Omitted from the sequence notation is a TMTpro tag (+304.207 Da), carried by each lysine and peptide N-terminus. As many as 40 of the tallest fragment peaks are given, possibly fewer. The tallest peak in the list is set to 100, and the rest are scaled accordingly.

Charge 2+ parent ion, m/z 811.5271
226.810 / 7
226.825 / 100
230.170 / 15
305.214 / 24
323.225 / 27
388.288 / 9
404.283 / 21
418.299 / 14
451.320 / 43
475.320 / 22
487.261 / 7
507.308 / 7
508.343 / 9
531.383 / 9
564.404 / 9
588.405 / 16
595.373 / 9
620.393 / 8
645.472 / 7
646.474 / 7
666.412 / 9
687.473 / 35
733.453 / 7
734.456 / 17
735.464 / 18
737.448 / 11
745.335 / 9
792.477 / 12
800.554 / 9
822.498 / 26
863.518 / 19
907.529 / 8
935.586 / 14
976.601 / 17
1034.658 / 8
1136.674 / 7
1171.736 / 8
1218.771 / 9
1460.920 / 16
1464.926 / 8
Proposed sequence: VALVLSGGGIK (near certain)
Modifications: only the fixed ones; Molecular formula: C62[13C]14H134N14[15N]4O19; Monoisotopic mass: 1621.0424 Da; Mass error: -1.7 ppm; Explained intensity: 41%; Bonds covered: 8 of 10; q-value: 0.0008; Protein: PNPLA domain-containing protein (Bd3882, Q6MGP2); Protein positions: 9-19
Marked peaks: {"305.21": "cleaved tag", "404.28": "b1", "451.32": "y1", "475.32": "b2", "564.40": "y2", "588.41": "b3", "687.47": "b4", "735.46": "y5", "800.55": "b5", "822.50": "y6", "935.59": "y7", "1034.66": "y8", "1171.74": "b10", "1218.77": "y10"}

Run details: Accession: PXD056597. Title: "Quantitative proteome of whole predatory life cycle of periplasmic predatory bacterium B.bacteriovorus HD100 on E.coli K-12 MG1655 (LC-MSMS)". Sample species: Bdellovibrio bacteriovorus HD100. Experimental condition: strain: HD100 and K-12 MG1655; material: cell pellet; genotype: wild type; medium: Ca/HEPES buffer. The digesting enzyme was trypsin. The instrument in this experiment was Orbitrap Fusion Lumos.